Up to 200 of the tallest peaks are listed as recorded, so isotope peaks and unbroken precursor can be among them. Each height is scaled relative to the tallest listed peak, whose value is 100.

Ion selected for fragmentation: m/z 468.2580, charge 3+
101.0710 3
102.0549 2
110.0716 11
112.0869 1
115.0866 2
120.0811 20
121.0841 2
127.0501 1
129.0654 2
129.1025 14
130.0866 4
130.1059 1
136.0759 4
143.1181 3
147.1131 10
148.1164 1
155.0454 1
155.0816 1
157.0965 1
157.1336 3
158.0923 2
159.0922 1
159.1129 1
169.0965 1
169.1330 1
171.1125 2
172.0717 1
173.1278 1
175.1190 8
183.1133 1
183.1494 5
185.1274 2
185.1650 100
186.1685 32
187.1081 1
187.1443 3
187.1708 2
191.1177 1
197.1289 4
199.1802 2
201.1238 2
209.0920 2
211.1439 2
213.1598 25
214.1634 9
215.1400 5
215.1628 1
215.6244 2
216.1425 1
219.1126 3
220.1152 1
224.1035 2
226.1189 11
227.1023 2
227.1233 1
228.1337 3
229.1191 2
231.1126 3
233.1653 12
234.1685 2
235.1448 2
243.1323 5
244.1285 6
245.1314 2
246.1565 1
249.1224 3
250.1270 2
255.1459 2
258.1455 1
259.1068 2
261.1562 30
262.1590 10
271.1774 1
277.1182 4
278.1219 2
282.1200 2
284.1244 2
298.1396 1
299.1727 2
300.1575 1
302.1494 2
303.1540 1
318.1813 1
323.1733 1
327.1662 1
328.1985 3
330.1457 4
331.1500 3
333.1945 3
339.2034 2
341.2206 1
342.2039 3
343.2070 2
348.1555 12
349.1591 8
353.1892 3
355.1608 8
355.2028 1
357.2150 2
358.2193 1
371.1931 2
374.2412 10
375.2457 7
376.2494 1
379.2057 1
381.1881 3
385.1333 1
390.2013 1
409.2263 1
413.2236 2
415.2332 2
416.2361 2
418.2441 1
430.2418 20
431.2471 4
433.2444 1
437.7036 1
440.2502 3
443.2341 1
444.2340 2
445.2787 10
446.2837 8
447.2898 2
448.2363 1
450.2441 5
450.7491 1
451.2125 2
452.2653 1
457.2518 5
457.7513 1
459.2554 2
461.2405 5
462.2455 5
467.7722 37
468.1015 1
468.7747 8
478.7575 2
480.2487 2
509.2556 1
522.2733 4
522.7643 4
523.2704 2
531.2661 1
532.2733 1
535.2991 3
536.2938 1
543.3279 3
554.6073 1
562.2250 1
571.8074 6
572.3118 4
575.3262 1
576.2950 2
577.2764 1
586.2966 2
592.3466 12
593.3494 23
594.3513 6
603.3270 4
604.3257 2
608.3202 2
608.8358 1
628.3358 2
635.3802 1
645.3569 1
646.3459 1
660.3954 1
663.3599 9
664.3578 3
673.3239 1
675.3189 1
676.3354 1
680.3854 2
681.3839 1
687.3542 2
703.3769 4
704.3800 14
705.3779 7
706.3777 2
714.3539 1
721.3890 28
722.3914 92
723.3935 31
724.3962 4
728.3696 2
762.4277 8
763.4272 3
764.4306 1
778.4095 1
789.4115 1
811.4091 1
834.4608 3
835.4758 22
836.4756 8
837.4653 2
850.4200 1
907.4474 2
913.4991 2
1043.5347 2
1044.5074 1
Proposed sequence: FIVSGHVQGVGFR
Confidence: almost certain, 99%
Not ruled out: nothing close
Modified residues: none
Explained intensity: 14%
Cleavages seen: 9 of 12
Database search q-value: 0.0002
Taxon: Vibrio cholerae
Measured neutral mass: 1401.752 Da
Residues whose order the peaks leave open: F1-I2, G9-V10, G11-F12
Peak annotations: 101.0710 is imm Q, 110.0716 is imm H, 112.0869 is imm R-NH3, 120.0811 is imm F, 121.0841 is imm F+i, 158.0923 is y1-NH3, 175.1190 is y1, 226.1189 is internal-VSG-H2O, 227.1233 is internal-VSG-H2O+i, 233.1653 is a2, 234.1685 is a2+i, 244.1285 is internal-VSG, 245.1314 is internal-VSG+i, 282.1200 is internal-SGH, 357.2150 is internal-IVSG, 379.2057 is y3, 381.1881 is internal-VSGH, 450.2441 is y8(2+), 450.7491 is y8(2+)+i, 478.7575 is y9(2+), 522.2733 is y10(2+), 535.2991 is y5, 571.8074 is y11(2+), 572.3118 is y11(2+)+i, 663.3599 is y6, 664.3578 is y6+i, 762.4277 is y7, 763.4272 is y7+i, 764.4306 is y7+2i, 1043.5347 is y10
Likely also present: VIEFALNK, charge 2, m/z 467.27; its peaks: 147.1131 is y1, 213.1598 is b2, 261.1562 is y2, 342.2039 is b3, 374.2412 is y3, 445.2787 is y4, 592.3466 is y5, 721.3890 is y6

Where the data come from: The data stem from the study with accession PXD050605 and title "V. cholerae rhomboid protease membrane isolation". Organism: Vibrio cholerae O1 biovar El Tor str. N16961. Sample details: strain: N16961; material: membrane fraction; fraction: gel band 10. Protease: trypsin. The measurements were made on Orbitrap Fusion Lumos.